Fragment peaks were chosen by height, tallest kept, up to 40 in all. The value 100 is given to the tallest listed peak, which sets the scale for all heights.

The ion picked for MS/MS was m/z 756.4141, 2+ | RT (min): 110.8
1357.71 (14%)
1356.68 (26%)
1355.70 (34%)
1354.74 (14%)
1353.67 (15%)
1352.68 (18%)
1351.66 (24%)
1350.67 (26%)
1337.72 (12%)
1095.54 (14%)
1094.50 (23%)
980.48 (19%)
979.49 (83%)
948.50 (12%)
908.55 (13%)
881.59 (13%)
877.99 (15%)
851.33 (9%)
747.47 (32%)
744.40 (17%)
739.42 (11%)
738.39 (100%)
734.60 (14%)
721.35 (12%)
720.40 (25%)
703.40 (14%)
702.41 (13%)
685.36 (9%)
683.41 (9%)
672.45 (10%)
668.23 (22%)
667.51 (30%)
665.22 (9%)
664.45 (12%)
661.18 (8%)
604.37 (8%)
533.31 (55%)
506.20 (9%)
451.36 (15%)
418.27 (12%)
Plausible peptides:
#1 (+304.21)-LN(+0.98)AGTWFLER: confident
Modified residues: a TMTpro tag on the N-terminus and deamidation on N2 | Matched intensity: 37% | Backbone bonds with an ion: 6 of 9 | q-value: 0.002
Fragment assignments: y8 (979.49), b2 (533.31), prec-H2O++ (747.47), y9 (1094.50), y8 13C (980.48), b5-H2O (744.40), y7 (908.55), b1 (418.27), b6 (948.50), b9 (1337.72), y6 (851.33), b4 (661.18), b3 (604.37)

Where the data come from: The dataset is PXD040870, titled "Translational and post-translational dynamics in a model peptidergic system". The sample analysed here came from Rattus norvegicus. The sample: strain: Sprague Dawley; material: supraoptic nucleus (neuronal cell bodies); group: treatments mixed within TMT plex: control and 48 h water deprivation; fraction: 13. Protein cleavage by trypsin. Fragment spectra were generated by CID and measured on Orbitrap Fusion Lumos. Fragment tolerance: 0.5 m/z.